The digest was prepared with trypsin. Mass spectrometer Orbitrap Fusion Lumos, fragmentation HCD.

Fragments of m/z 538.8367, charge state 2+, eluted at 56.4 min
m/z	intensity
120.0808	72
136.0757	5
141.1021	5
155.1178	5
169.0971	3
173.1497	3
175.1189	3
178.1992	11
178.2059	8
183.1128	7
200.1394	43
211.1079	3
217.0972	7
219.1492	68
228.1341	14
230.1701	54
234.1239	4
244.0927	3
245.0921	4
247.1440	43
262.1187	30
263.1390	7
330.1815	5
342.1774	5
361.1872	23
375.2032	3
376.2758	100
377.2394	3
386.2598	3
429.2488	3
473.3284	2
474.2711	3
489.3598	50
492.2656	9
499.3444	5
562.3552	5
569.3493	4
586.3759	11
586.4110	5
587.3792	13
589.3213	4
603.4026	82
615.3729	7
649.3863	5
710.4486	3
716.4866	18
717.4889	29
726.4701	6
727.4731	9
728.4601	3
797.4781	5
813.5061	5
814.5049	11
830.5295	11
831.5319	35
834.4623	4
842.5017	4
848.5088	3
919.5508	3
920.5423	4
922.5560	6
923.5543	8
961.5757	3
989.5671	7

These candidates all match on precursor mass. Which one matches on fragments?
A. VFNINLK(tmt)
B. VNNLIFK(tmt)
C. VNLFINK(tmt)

A, namely VFNINLK(tmt).

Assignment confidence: very strong
Fragment assignments:
376.2758	y1
489.3598	y2
603.4026	y3
716.4866	y4
830.5295	y5
247.1440	b2
361.1872	b3
474.2711	b4
586.3759	y3-NH3
813.5061	y5-NH3
219.1492	a2
200.1394	int NI-CO
228.1341	int NI
234.1239	int FN-CO
262.1187	int FN
342.1774	int NIN
375.2032	int FNI
120.0808	imm(F)
230.1701	tag ion